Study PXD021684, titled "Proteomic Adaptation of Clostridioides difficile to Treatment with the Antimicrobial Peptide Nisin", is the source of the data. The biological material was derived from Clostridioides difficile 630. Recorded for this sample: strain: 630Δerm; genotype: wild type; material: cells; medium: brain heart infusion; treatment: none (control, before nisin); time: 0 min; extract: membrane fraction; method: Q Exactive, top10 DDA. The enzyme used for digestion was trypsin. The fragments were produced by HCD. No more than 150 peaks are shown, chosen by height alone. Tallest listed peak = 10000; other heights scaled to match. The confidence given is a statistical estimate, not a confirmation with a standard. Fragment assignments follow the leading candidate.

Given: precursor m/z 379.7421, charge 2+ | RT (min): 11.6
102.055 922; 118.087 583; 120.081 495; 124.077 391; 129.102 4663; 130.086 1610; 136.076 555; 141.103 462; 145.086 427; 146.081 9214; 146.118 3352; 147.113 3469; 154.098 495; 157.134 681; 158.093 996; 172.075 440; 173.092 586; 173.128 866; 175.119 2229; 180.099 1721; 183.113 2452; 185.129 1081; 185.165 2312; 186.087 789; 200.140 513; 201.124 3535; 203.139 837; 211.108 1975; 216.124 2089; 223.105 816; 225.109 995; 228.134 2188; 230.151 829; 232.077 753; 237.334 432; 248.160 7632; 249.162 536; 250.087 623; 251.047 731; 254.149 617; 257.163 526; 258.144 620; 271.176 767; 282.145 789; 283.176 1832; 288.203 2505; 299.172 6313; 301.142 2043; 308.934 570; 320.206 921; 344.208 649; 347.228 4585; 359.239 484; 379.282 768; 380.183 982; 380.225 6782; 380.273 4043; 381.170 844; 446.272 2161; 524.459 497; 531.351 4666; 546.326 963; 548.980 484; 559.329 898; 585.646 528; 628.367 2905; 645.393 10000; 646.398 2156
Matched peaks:
mz,ion
147.113,y1+
248.160,y2+
347.228,y3+
531.351,y5+
645.393,y6+
228.134,b2+
299.172,b3+
129.102,y1-H2O+
130.086,y1-NH3+
230.151,y2-H2O+
628.367,y6-NH3+
211.108,b2-NH3+
282.145,b3-NH3+
200.140,a2+
271.176,a3+
157.134,int. AL-CO
158.093,int. NA-CO
173.128,int. VT-CO
183.113,int. VT-H2O
185.129,int. AL
186.087,int. NA
201.124,int. VT
249.162,y2+ isotope
646.398,y6+ isotope
Peptide candidates:
- INALVTK	99%
Modifications: none; Error: -0.2 ppm; Intensity explained: 52%; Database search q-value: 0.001; Residues whose order the peaks leave open: none